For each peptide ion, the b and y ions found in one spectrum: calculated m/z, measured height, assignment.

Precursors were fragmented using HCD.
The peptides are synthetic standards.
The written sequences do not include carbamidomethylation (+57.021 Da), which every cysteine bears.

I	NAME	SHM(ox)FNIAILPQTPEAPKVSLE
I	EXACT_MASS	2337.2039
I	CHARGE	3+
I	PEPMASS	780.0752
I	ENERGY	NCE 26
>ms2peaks
148.060 (56) y1
225.098 (40) b2
261.145 (36) y2
317.126 (6) b5^2
348.177 (19) y3
372.134 (30) b3
373.668 (32) b6^2
409.187 (160) b7^2
447.245 (13) y4
465.729 (173) b8^2
485.266 (356) y9^2
519.202 (23) b4
522.271 (42) b9^2
535.790 (83) y10^2
570.797 (15) b10^2
633.245 (50) b5
634.826 (7) b11^2
648.346 (999) y12^2
672.393 (230) y6
685.350 (58) b12^2
704.888 (123) y13^2
743.430 (88) y7
746.329 (200) b6
817.366 (371) b7
872.472 (32) y8
930.450 (640) b8
969.525 (739) y9
996.025 (8) b18^2
1043.534 (782) b9
1070.573 (210) y10
1198.631 (35) y11
1268.646 (21) b11
1295.684 (401) y12
1369.693 (36) b12
1408.768 (19) y13

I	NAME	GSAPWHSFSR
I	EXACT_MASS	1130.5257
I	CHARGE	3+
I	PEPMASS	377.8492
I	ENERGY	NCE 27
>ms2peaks
145.061 (175) b2
175.119 (84) y1
262.151 (67) y2
317.159 (350) y5^2
410.198 (305) y6^2
458.725 (999) y7^2
494.243 (319) y8^2
496.251 (576) y4
633.310 (940) y5
819.390 (320) y6
916.442 (9) y7

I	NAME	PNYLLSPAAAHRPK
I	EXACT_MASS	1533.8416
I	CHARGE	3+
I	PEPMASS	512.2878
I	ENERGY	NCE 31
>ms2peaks
147.113 (473) y1
212.103 (943) b2
244.166 (222) y2
269.166 (167) y4^2
304.685 (102) y5^2
340.204 (173) y6^2
375.166 (422) b3
400.267 (126) y3
424.248 (999) y8^2
467.764 (656) y9^2
488.250 (336) b4
524.307 (699) y10^2
537.326 (365) y4
580.849 (431) y11^2
662.380 (588) y12^2
679.400 (373) y6
688.366 (257) b6
719.402 (417) y13^2
750.437 (193) y7
847.490 (525) y8
934.522 (233) y9
1047.606 (149) y10

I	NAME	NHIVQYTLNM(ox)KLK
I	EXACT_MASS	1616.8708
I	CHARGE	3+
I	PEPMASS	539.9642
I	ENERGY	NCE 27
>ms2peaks
147.113 (333) y1
252.109 (864) b2
260.197 (147) y2
296.664 (186) b5^2
325.189 (88) y5^2
365.193 (482) b3
378.195 (105) b6^2
381.731 (168) y6^2
388.292 (87) y3
428.719 (361) b7^2
432.255 (284) y7^2
464.262 (446) b4
513.786 (110) y8^2
535.327 (155) y4
577.816 (212) y9^2
592.320 (999) b5
627.350 (370) y10^2
649.370 (841) y5
683.892 (830) y11^2
736.390 (126) b12^2
752.421 (29) y12^2
755.383 (534) b6
762.454 (949) y6
856.431 (227) b7
863.502 (614) y7
969.515 (33) b8
1026.565 (280) y8

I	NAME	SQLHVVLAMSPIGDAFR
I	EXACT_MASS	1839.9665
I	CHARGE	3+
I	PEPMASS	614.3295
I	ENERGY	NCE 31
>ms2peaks
175.119 (69) y1
216.098 (50) b2
322.187 (9) y2
329.182 (7) b3
339.682 (16) y6^2
388.208 (637) y7^2
393.224 (230) y3
424.753 (63) b8^2
431.725 (121) y8^2
466.241 (122) b4
490.273 (17) b9^2
508.251 (83) y4
533.789 (45) b10^2
565.273 (824) y5
582.316 (25) b11^2
664.378 (289) b6
678.357 (383) y6
775.410 (999) y7
777.462 (290) b7
848.499 (621) b8
862.442 (275) y8
979.539 (129) b9
993.482 (57) y9
1064.519 (22) y10
1066.571 (73) b10